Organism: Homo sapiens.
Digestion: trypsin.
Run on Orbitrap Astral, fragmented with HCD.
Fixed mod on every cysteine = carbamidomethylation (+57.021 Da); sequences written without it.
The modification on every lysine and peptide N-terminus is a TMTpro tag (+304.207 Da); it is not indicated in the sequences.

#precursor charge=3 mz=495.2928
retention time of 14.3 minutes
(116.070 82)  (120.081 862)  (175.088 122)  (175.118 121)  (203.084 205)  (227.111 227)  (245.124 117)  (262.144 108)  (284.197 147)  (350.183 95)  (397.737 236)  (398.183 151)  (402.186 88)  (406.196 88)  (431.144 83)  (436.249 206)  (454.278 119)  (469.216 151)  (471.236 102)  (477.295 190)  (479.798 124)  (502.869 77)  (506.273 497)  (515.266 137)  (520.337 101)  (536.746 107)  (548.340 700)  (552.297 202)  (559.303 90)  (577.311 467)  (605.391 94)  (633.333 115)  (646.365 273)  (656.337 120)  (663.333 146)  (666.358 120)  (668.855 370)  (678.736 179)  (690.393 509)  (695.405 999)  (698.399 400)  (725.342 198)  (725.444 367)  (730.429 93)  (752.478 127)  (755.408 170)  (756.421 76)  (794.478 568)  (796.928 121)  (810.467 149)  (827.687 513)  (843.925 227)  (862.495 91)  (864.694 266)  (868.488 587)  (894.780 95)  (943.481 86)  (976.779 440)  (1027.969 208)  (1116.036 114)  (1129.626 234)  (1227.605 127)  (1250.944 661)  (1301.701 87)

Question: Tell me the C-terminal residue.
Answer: R (arginine).

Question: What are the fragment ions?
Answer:
y1: 175.12
y4: 506.27
y5: 577.31
y6: 690.39
b2: 477.30
b3: 548.34
b4: 695.41
b5: 794.48
y2-NH3: 245.12
y5-H2O: 559.30
a3: 520.34
int(VLA): 284.20
F immonium: 120.08

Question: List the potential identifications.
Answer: TAAFVLAMLSR (99%)

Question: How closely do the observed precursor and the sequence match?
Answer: Calc. m/z 495.2924, error +0.8 ppm.

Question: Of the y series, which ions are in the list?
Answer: y1, y4, y5 and y6.